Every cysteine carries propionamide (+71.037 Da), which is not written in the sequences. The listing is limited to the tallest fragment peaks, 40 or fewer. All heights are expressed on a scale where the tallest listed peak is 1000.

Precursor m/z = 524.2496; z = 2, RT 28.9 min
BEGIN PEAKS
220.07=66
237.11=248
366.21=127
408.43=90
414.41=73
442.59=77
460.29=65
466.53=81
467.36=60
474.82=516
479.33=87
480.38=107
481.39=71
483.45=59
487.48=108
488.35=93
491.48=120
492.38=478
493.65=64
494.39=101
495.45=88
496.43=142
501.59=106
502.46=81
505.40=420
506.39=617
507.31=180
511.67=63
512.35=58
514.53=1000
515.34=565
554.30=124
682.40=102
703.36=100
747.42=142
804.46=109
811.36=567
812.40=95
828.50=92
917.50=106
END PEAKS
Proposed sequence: VHEQPM[+15.9949]YK
Posterior probability: 99%
Elemental formula: C46H70N12O14S
Mass error: -0.8 ppm
Backbone bonds with an ion: 4 of 7
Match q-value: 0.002
Measured neutral mass: 1046.485 Da
Fragment matches: 237.11: b2 | 366.21: b3 | 474.82: y7(2+) | 494.39: b4 | 554.30: y4 | 682.40: y5 | 811.36: y6 | 812.40: y6 isotope

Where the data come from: Sample source (organism): Clostridioides difficile 630. Experimental condition: strain: 630Δerm; material: cells; extract: cytosolic protein fraction; medium: brain heart infusion (BHI) complex medium; time: late exponential phase; internal standard: 15N-labelled cells grown on 15N-CDCM. The proteins were cleaved with trypsin. Precursors were fragmented using CID; instrument: LTQ Orbitrap Velos. Low-resolution MS/MS; allow 0.5 m/z on fragment masses.